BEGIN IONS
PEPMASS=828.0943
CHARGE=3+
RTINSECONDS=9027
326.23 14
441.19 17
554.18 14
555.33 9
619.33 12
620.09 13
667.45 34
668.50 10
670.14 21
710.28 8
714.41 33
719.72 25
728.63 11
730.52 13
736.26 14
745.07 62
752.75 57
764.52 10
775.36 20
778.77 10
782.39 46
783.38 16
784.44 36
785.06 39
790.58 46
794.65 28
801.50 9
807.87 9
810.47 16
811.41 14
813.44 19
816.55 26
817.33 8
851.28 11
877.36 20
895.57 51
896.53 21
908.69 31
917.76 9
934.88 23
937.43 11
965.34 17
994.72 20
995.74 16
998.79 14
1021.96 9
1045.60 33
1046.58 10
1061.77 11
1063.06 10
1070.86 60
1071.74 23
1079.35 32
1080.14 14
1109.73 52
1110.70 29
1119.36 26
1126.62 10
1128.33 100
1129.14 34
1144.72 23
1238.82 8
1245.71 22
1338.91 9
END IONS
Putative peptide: NIDGSKDISDVTKDVIDILDH(cam)L, likely, 70%
Neutral mass: 2481.261 Da
Identified fragments:
mz,ion
326.23,y2 or b3-NH3
441.19,y3 or y11-H2O 3+
667.45,y5
668.50,y5 M+1
670.14,y11 2+
714.41,y19 3+
719.72,y12 2+
730.52,b7
745.07,b14 2+
752.75,y20 3+
764.52,y6-H2O
782.39,y6
783.38,y6 M+1
794.65,b15 2+
851.28,b16 2+
877.36,y15 2+
895.57,y7
896.53,y7 M+1
908.69,b17 2+
934.88,y16 2+
965.34,b18 2+
994.72,y8
995.74,y8 M+1
998.79,y17 2+
1021.96,b19 2+
1045.60,b10
1046.58,b10 M+1
1061.77,y19-H2O 2+
1070.86,y19 2+
1079.35,b20 2+
1109.73,y9
1110.70,y9 M+1
1119.36,y20-H2O 2+
1126.62,b11-H2O
1128.33,y20 2+
1144.72,b11
1245.71,b12
1338.91,y11

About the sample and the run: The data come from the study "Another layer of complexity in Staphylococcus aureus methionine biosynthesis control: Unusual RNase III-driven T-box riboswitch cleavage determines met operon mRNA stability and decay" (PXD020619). Biological source: Staphylococcus aureus subsp. aureus str. Newman. Proteins were subjected to digestion with trypsin. Peptide fragmentation: CID. Expect fragment mass errors of up to 0.5 m/z.